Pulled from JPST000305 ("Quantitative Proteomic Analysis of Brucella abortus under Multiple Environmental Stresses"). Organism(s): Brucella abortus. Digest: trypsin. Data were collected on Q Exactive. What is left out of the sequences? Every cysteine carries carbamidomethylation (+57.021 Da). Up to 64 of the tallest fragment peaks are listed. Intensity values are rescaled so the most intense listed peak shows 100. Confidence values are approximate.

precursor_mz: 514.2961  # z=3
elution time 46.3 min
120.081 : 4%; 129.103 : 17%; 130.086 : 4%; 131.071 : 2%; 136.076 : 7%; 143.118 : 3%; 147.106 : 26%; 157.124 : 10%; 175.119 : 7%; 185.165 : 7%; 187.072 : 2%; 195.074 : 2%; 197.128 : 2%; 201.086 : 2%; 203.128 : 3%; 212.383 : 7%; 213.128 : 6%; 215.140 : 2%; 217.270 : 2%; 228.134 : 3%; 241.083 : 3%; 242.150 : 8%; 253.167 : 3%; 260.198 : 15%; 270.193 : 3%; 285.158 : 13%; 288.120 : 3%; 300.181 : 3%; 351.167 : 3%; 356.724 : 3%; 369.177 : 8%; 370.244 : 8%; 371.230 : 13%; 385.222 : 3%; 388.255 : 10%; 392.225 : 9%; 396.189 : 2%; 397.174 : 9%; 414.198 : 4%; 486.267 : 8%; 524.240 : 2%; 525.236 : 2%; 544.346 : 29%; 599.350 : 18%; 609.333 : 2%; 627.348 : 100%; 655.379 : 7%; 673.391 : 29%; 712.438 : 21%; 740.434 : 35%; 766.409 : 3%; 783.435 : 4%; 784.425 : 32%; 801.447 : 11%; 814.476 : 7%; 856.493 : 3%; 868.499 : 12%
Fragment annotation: 260.198: y(2) +LK, 388.255: y(3) +Q, 544.346: y(5) +GV, 673.391: y(6) +E, 801.447: y(7) +Q, 270.193: b(2) +IR, 385.222: b(3) +D, 627.348: b(5) +EL, 740.434: b(6) +L, 868.499: b(7) +Q, 129.103: y(1)-18, 130.086: y(1)-17, 370.244: y(3)-18, 371.230: y(3)-17, 655.379: y(6)-18, 783.435: y(7)-18, 784.425: y(7)-17, 392.225: y(7)-18^2, 253.167: b(2)-17, 609.333: b(5)-18, 599.350: a(5), 712.438: a(6), 187.072: int. EG, 228.134: int. VQ, 242.150: int. LQ, 285.158: int. GVQ, 414.198: int. QEGV
Plausible peptides: {"IRDELLQEGVQLK": 0.99}
Modifications: none
Calculated monoisotopic mass: 1539.8621 Da
Mass error: +2.9 ppm
Intensity explained: 73%
Bond coverage: 8 of 12
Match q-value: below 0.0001
Protein match: Cysteine--tRNA ligase (cysS, Q57E65)
Protein's organism: Brucella abortus
Measured neutral mass: 1539.866 Da
Residues the ladder does not order: I1-R2, E4-L5, G9-V10, L12-K13